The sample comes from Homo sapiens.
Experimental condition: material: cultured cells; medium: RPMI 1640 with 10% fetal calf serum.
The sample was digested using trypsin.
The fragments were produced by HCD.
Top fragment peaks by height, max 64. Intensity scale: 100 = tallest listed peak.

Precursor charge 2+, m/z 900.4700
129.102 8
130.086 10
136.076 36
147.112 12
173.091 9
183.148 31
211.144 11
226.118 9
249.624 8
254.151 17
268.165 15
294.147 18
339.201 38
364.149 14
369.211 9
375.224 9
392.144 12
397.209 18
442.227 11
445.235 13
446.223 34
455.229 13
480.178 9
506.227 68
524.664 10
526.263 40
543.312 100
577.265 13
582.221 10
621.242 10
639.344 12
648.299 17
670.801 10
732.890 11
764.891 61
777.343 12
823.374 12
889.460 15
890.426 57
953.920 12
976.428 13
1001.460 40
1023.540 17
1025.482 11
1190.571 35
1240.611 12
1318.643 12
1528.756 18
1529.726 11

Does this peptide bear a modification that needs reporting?
Yes, this peptide carries oxidation on M16.

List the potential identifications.
* ATVPLQSNVIEAAPDM(ox)K [0.90]

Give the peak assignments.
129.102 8 y1-H2O
130.086 10 y1-NH3
136.076 36 ?
147.112 12 y1
173.091 9 b2
183.148 31 ?
211.144 11 ?
226.118 9 ?
249.624 8 ?
254.151 17 b3-H2O
268.165 15 ?
294.147 18 y2
339.201 38 PLQ internal
364.149 14 ?
369.211 9 b4
375.224 9 ?
392.144 12 y3-NH3
397.209 18 ?
442.227 11 y4-CH4SO
445.235 13 ?
446.223 34 ?
455.229 13 ?
480.178 9 ?
506.227 68 y4
524.664 10 ?
526.263 40 ?
543.312 100 ?
577.265 13 y5
582.221 10 ?
621.242 10 ?
639.344 12 PLQSNV internal
648.299 17 y6
670.801 10 ?
732.890 11 y14-CH4SO²⁺
764.891 61 y14²⁺
777.343 12 y7
823.374 12 ?
889.460 15 ?
890.426 57 y8
953.920 12 ?
976.428 13 ?
1001.460 40 ?
1023.540 17 ?
1025.482 11 ?
1190.571 35 y11
1240.611 12 ?
1318.643 12 y12
1528.756 18 y14
1529.726 11 ?

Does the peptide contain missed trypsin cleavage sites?
None.

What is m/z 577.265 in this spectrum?
The annotation at m/z 577.265 is y5, which stands for the last 5 residues (APDMK), charge 1+.

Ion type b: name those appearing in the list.
b2 and b4.

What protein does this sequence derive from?
DnaJ homolog subfamily C member 13 (DNAJC13, O75165), residues 953 to 969.